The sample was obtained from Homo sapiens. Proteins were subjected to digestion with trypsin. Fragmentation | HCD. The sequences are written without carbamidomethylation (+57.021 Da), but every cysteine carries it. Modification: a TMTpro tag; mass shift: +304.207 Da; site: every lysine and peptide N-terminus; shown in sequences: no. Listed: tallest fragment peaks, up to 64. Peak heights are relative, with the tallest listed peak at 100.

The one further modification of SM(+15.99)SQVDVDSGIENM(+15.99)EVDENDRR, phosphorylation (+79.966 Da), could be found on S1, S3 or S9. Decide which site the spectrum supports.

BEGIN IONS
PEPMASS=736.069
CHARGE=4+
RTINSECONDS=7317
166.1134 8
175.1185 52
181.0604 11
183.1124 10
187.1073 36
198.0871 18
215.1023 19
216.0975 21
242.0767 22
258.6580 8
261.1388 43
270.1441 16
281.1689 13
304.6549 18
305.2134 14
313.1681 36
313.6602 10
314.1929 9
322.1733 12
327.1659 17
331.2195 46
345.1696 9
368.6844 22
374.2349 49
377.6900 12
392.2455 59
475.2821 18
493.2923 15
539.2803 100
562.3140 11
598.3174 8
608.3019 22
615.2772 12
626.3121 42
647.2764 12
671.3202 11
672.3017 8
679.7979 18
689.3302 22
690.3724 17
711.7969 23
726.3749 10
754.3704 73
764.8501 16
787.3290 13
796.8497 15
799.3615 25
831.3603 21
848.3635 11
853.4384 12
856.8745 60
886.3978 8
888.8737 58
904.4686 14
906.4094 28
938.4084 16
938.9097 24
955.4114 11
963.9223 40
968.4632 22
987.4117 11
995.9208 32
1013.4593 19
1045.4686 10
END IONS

ion(s): b3 at 626.3121, b4 at 754.3704 and b6 at 968.4632 | fits: S9 | does not fit: S3. The observation of b1 at 392.2455, b2 at 539.2803 and b4 at 754.3704 is consistent with S9 and inconsistent with S1. The modification sits at S9, so the peptide is SM(+15.99)SQVDVDS(+79.97)GIENM(+15.99)EVDENDRR.

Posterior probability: 0.99
Assigned peaks: y2²⁺ 166.1134, y1 175.1185, VD-CO internal 187.1073, SQ-H2O internal 198.0871, VD internal 215.1023, SQ internal 216.0975, tag ion 305.2134, y2-NH3 314.1929, y2 331.2195, y5²⁺ 345.1696, b1 392.2455, b2-CH4SO 475.2821, b2 539.2803, b3-CH4SO 562.3140, a3 598.3174, b3-H2O 608.3019, y10-CH4SO²⁺ 615.2772, b3 626.3121, y10²⁺ 647.2764, y5-H2O 671.3202, y5-NH3 672.3017, y11-CH4SO²⁺ 679.7979, y5 689.3302, b4-CH4SO 690.3724, y11²⁺ 711.7969, a4 726.3749, b4 754.3704, y13-CH4SO²⁺ 764.8501, y6-NH3 787.3290, y13²⁺ 796.8497, y14-H3PO4²⁺ 831.3603, b5 853.4384, y7-NH3 886.3978, y15-H3PO4²⁺ 888.8737, b6-CH4SO 904.4686, y16-H3PO4²⁺ 938.4084, y16-H3PO4²⁺ iso1 938.9097, b6 968.4632, y17-H3PO4²⁺ 995.9208